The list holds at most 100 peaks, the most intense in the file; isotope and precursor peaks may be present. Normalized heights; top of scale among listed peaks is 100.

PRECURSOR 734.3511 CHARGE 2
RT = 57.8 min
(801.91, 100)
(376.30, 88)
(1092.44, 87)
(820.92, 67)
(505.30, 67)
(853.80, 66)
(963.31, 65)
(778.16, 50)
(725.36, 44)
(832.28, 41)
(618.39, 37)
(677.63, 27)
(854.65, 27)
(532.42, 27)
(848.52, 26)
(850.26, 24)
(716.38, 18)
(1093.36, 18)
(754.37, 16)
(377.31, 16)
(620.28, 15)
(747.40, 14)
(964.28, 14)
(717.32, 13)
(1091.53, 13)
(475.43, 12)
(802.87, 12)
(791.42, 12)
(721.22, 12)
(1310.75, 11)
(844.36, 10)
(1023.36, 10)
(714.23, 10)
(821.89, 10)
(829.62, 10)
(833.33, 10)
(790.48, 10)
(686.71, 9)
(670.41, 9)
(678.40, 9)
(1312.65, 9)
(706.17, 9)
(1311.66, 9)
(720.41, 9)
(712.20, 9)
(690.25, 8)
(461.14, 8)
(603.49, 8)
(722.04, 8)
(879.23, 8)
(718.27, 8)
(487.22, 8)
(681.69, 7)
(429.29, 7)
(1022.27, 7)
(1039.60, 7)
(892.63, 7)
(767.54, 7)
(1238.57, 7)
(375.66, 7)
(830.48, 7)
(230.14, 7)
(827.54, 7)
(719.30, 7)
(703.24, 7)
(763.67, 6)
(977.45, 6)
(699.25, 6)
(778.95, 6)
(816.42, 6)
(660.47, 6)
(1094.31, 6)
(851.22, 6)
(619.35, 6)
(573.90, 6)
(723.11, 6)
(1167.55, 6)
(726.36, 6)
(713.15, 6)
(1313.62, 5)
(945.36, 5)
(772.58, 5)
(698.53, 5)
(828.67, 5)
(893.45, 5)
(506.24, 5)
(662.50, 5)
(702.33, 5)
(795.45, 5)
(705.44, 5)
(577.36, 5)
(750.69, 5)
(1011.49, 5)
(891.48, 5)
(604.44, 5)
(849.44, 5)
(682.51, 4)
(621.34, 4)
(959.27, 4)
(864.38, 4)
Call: [Acetyl]-ADC[Nethylmaleimide]YTELEK[TMT6plex] - very high
Molecular formula: C61[13C]4H99N12[15N]O23S; Mass error: +5.1 ppm; Share of listed intensity explained: 41%; From protein: Protein S100-A16 (S100a16, Q9D708); Taxon: Mus musculus; Measured neutral mass: 1466.688 Da; Residues the ladder does not order: A1-C3
Fragment ions: 376.30: y1 | 505.30: y2 | 618.39: y3 | 747.40: y4 | 848.52: y5 | 1011.49: y6 | 721.22: b5 | 850.26: b6 | 963.31: b7 | 1092.44: b8 | 487.22: y2-H2O | 703.24: b5-H2O | 832.28: b6-H2O | 945.36: b7-H2O | 620.28: b4 or y7++ | 725.36: precursor-H2O++ | 377.31: y1 isotope | 619.35: y3 isotope | 833.33: b6-H2O isotope | 849.44: y5 isotope | 851.22: b6 isotope | 964.28: b7 isotope | 1093.36: b8 isotope

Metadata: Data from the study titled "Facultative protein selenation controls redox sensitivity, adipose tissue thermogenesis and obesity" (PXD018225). Sample origin: Mus musculus. For digestion, trypsin was used. MS instrument: LTQ Orbitrap Velos | fragmentation: CID. Fragment masses are of low resolution, good to about 0.5 m/z.